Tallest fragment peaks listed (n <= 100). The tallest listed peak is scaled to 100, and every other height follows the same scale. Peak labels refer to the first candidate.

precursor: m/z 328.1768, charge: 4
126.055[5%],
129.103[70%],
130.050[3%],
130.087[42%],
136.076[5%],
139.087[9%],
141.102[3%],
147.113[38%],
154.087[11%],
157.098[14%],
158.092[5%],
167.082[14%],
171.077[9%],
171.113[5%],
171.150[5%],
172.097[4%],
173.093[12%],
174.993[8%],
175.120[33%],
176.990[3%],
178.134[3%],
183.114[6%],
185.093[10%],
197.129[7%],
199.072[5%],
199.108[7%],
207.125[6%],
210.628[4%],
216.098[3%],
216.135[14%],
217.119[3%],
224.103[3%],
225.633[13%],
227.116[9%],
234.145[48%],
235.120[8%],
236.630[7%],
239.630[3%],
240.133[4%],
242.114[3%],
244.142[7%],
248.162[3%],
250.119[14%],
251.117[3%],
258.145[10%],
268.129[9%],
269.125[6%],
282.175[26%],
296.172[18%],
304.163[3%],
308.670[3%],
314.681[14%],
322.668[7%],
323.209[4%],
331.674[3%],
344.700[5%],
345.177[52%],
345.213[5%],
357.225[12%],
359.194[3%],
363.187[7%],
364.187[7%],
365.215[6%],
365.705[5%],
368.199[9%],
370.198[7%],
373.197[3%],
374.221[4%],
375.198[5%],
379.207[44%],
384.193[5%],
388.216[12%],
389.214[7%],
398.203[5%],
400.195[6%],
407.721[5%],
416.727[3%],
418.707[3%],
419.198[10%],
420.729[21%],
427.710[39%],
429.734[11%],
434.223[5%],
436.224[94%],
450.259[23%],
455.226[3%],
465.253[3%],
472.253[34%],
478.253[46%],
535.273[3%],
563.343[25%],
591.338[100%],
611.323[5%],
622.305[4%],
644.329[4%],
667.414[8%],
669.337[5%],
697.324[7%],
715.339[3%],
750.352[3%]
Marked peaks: 147.113 -> y1 +K, 234.145 -> y2 +S, 363.187 -> y3 +E, 434.223 -> y4 +A, 535.273 -> y5 +T, 622.305 -> y6 +S, 357.225 -> b3 +ISR, 591.338 -> b5 +PH, 296.172 -> b5(2+), 344.700 -> b6(2+) +P, 388.216 -> b7(2+) +S, 129.103 -> y1-H2O, 130.087 -> y1-NH3, 216.135 -> y2-H2O, 217.119 -> y2-NH3, 345.177 -> y3-H2O, 173.093 -> y3-H2O(2+), 183.114 -> b2-H2O, 379.207 -> b7-H2O(2+), 429.734 -> b8-H2O(2+), 465.253 -> b9-H2O(2+), 563.343 -> a5, 478.253 -> int SRPH
Peptide call: ISRPHPSTAESK (0.99)
Modifications: none | Formula: C55H92N18O19 | Calculated monoisotopic mass: 1308.6786 Da | Error: -0.4 ppm | Bonds covered: 8 of 11 | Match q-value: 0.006 | Precursor neutral mass: 1308.678 Da | Order not shown by the fragments: I1-R3, P4-H5

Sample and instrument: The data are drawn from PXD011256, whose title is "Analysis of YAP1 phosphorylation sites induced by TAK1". Organism of origin: Homo sapiens. The study maps YAP residues phosphorylated by the kinase TAK1. Flag-tagged YAP was immunoprecipitated from HEK293T cells co-transfected with HA-tagged wild-type TAK1 or a kinase-dead TAK1 mutant, and its phosphorylation sites were compared by LC-MS/MS. Sample conditions: strain: HEK293T; material: cells; genotype: Flag-YAP with HA-TAK1 overexpression; extract: anti-Flag immunoprecipitate (YAP). Proteins were subjected to digestion with trypsin. Fragmentation by HCD; spectra measured on LTQ Orbitrap Elite.